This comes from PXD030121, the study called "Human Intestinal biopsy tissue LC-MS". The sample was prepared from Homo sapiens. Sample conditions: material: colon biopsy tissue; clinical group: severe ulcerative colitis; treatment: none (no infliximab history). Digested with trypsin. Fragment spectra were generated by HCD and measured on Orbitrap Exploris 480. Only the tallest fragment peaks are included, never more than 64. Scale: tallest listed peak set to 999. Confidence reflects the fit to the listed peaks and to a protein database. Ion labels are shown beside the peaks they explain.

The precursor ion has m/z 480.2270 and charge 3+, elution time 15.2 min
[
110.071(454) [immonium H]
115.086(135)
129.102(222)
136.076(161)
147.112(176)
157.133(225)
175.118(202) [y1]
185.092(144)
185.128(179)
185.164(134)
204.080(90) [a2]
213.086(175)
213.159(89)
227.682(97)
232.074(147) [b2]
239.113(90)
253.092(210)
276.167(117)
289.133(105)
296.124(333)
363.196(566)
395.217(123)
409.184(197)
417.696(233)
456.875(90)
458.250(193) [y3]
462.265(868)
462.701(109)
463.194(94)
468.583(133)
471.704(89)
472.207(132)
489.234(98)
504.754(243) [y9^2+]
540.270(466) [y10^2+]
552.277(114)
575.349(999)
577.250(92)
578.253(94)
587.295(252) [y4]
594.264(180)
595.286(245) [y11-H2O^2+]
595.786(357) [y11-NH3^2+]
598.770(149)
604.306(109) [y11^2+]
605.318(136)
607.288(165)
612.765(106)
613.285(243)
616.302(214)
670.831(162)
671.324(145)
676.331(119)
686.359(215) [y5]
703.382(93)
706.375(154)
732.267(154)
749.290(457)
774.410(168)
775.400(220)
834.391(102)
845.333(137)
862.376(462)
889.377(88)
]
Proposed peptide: AC(+57.02)QAAGGHVEPWR
Assignment confidence: 99%
Mass error: +1.4 ppm
Matched intensity: 22%
Bond coverage: 7 of 12
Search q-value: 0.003
From protein: IgGFc-binding protein (FCGBP, Q9Y6R7)
Measured neutral mass: 1437.659 Da
Residues whose order the peaks leave open: A1-C2, A5-H8, P11-W12